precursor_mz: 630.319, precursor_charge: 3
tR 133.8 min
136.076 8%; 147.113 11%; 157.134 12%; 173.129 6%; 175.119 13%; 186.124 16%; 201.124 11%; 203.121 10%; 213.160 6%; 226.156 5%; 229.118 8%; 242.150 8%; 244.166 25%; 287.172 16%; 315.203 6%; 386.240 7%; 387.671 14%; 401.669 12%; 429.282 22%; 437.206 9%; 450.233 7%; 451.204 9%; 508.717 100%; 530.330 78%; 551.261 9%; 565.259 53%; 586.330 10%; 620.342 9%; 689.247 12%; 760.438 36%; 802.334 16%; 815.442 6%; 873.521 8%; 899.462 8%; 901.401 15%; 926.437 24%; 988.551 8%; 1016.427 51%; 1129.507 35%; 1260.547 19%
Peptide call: DAHHC(+125.05)LVDLMVTGKPK (prob. 0.99)
Modifications: N-ethylmaleimide on C5
Bond coverage: 10 of 15
Protein match: Eukaryotic translation initiation factor 3 subunit C (eIF3c, A1ZAX1)
Organism: Drosophila melanogaster
What each peak is:
136.076 8% (none); 147.113 11% (y1); 157.134 12% (none); 173.129 6% (int. VT-CO); 175.119 13% (none); 186.124 16% (int. GK); 201.124 11% (int. VT); 203.121 10% (none); 213.160 6% (int. LV); 226.156 5% (y2-H2O); 229.118 8% (int. DL); 242.150 8% (none); 244.166 25% (y2); 287.172 16% (int. TGK); 315.203 6% (y6^2); 386.240 7% (int. VTGK); 387.671 14% (none); 401.669 12% (b6^2); 429.282 22% (y4); 437.206 9% (none); 450.233 7% (none); 451.204 9% (b7^2); 508.717 100% (b8^2); 530.330 78% (y5); 551.261 9% (none); 565.259 53% (b9^2); 586.330 10% (none); 620.342 9% (none); 689.247 12% (b5); 760.438 36% (y7); 802.334 16% (b6); 815.442 6% (none); 873.521 8% (y8); 899.462 8% (none); 901.401 15% (b7); 926.437 24% (none); 988.551 8% (y9); 1016.427 51% (b8); 1129.507 35% (b9); 1260.547 19% (b10)

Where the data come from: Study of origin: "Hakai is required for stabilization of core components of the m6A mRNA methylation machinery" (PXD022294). Sample organism: Drosophila melanogaster. Sample conditions: strain: S2R+; material: cells; genotype: control knockdown (lacZ dsRNA). Digestion protease: trypsin. Fragmentation: HCD; instrument: Q Exactive Plus.